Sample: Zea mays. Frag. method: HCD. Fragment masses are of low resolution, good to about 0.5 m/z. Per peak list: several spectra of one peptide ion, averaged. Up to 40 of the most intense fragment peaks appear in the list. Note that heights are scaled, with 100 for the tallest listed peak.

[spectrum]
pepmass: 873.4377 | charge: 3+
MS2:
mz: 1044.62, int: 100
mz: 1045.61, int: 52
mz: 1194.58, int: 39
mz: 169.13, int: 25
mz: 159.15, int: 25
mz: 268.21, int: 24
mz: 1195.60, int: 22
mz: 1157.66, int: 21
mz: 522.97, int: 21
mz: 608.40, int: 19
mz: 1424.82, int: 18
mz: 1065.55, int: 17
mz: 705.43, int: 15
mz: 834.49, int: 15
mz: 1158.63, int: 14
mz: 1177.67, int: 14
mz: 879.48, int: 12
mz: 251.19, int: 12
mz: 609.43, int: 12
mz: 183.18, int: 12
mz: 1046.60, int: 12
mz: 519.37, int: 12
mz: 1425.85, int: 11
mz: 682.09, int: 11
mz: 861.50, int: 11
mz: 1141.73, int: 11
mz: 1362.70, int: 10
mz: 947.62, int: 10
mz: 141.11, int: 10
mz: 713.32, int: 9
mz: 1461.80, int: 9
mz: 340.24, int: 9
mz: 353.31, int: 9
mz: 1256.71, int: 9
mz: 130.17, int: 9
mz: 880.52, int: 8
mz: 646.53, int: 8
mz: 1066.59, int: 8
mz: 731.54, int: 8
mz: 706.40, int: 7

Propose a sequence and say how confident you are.
IHLDEPSSWEPAVLPLESVDEQK - confident, 99%

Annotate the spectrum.
130.17  y1-NH3
159.15  immonium W
251.19  b2
353.31  b6++ or y6++
519.37  y4
522.97  y9++
608.40  b5
646.53  b11++
682.09  b12++
705.43  y6 or b6
713.32  y13++
731.54  b13++
834.49  y7
861.50  b8-H2O or y15-H2O++
879.48  b8
880.52  b8 13C
947.62  y8
1044.62  y9
1045.61  y9 13C
1065.55  b9
1066.59  b9 13C
1157.66  y10
1158.63  y10 13C
1194.58  b10
1195.60  b10 13C
1256.71  y11
1362.70  b12
1424.82  y13
1425.85  y13 13C
1461.80  b13

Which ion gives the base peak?
The peak at m/z 1044.62 is y9: the last 9 residues (PLESVDEQK), charge 1+.

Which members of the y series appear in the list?
y4, y7, y8, y9, y10, y11 and y13.